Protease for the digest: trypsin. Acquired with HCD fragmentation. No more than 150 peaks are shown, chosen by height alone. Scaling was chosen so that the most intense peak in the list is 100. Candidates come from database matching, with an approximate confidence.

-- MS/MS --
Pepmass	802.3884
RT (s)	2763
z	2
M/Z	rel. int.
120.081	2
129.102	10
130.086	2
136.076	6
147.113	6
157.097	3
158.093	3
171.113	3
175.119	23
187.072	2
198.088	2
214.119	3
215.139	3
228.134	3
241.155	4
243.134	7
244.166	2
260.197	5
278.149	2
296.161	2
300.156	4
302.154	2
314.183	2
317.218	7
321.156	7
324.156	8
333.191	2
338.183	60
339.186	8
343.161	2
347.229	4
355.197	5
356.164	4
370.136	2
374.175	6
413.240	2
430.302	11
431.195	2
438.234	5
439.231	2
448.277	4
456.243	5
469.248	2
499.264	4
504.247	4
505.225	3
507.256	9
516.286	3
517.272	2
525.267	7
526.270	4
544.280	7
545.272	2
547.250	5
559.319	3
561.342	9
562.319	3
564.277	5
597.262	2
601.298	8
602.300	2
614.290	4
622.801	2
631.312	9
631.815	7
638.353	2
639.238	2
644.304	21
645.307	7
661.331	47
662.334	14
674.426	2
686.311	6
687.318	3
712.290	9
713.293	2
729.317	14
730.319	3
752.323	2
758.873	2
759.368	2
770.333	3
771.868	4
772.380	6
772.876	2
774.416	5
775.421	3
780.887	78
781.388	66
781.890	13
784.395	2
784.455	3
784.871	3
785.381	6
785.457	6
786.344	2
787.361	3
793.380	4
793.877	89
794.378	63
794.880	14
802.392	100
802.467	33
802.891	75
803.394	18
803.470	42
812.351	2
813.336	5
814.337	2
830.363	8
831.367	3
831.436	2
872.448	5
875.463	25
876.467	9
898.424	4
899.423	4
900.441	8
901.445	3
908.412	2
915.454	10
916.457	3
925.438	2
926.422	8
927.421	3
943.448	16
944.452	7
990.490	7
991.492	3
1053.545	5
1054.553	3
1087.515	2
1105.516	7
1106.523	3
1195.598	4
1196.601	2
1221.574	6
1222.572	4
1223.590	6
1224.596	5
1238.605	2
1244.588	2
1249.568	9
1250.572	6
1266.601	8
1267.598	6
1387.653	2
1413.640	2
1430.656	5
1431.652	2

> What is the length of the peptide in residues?
The peptide is 13 residues long.

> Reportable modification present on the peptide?
Yes, the peptide is modified: carbamylation on the N-terminus.

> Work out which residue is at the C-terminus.
R (arginine).

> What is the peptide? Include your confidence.
#1 (+43.01)-LGERDDTIPPEYR 99%

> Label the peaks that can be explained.
129.102 (a1); 136.076 (imm(Y)); 157.097 (b1); 158.093 (y1-NH3); 175.119 (y1); 187.072 (internal GE); 214.119 (b2); 215.139 (internal TI); 321.156 (y2-NH3); 324.156 (internal PPE); 338.183 (y2); 339.186 (y2 M+1); 343.161 (b3); 438.234 (y7^2); 499.264 (b4); 547.250 (y4-NH3); 564.277 (y4); 597.262 (b5-NH3); 614.290 (b5); 622.801 (y10-NH3^2); 631.312 (y10^2); 631.815 (y10^2 M+1); 644.304 (y5-NH3); 645.307 (y5-NH3 M+1); 661.331 (y5); 662.334 (y5 M+1); 712.290 (b6-NH3); 713.293 (b6-NH3 M+1); 729.317 (b6); 730.319 (b6 M+1); 774.416 (y6); 775.421 (y6 M+1); 793.380 (parent-H2O^2); 793.877 (parent-NH3^2); 794.378 (parent-NH3^2 M+1); 794.880 (parent-NH3^2 M+2); 802.392 (parent^2); 802.891 (parent^2 M+1); 803.394 (parent^2 M+2); 812.351 (b7-H2O); 813.336 (b7-NH3); 814.337 (b7-NH3 M+1); 830.363 (b7); 831.367 (b7 M+1); 875.463 (y7); 876.467 (y7 M+1); 915.454 (a8); 916.457 (a8 M+1); 925.438 (b8-H2O); 926.422 (b8-NH3); 927.421 (b8-NH3 M+1); 943.448 (b8); 944.452 (b8 M+1); 990.490 (y8); 991.492 (y8 M+1); 1087.515 (y9-H2O); 1105.516 (y9); 1106.523 (y9 M+1); 1238.605 (a11); 1244.588 (y10-NH3); 1249.568 (b11-NH3); 1250.572 (b11-NH3 M+1); 1266.601 (b11); 1267.598 (b11 M+1); 1430.656 (y12-NH3); 1431.652 (y12-NH3 M+1)

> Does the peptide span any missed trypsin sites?
The count is 1, after R4.

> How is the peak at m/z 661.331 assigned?
m/z 661.331 corresponds to y5, i.e. the last 5 residues (PPEYR), charge 1+.

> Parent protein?
Calpastatin (CAST, P20810), residues 607 to 619.

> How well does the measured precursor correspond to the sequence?
The calculated m/z comes out at 802.3892, for an error of -1.0 ppm.